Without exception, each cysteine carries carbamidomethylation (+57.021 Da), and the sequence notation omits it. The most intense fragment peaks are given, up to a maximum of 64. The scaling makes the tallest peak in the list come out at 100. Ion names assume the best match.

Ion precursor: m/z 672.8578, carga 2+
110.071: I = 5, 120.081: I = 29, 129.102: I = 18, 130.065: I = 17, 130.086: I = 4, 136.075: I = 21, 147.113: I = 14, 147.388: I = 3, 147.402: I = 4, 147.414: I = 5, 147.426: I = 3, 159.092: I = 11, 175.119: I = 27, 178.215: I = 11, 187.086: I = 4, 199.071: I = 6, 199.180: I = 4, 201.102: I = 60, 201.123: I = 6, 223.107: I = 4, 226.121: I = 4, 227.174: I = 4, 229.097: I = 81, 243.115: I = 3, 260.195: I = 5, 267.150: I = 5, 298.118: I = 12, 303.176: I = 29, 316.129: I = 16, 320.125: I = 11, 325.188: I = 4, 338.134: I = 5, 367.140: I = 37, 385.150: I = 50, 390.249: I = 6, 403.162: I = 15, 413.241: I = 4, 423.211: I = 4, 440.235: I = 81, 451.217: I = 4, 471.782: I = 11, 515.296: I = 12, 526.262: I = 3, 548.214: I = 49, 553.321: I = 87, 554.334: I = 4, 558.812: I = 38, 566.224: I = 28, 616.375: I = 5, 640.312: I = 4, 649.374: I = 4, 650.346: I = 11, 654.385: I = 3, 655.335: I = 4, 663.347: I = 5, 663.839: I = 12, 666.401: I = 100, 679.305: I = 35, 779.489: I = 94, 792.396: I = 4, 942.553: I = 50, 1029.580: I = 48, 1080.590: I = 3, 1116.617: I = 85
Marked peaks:
110.07  immonium H
136.08  immonium Y
159.09  immonium W
175.12  y1
199.18  int. LL-CO
201.10  a1
227.17  int. LL
229.10  b1
298.12  b2-H2O
303.18  y2
316.13  b2
320.13  int. SSY-H2O
325.19  y5-NH3^2
338.13  int. SSY
385.15  b3-H2O
390.25  y6^2
403.16  b3
423.21  y3-NH3
440.24  y3
451.22  int. SSYL
471.78  y7^2
515.30  y8^2
548.21  b4-H2O
553.32  y4
554.33  y4 isotope
558.81  y9^2
566.22  b4
649.37  y5-NH3
666.40  y5
679.31  b5
779.49  y6
792.40  b6
942.55  y7
1029.58  y8
1116.62  y9
Peptide: (+42.01)-WSSYLLIHQR
ID confidence: highly likely
Modified residues: acetylation on the N-terminus
Calculated mass: 1343.6986 Da
Mass error: +1.8 ppm
Backbone bonds with an ion: 9 of 9
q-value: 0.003
Precursor neutral mass: 1343.701 Da

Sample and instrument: Precursors were fragmented using HCD; instrument: Orbitrap Fusion ETD. The peptides are synthetic standards.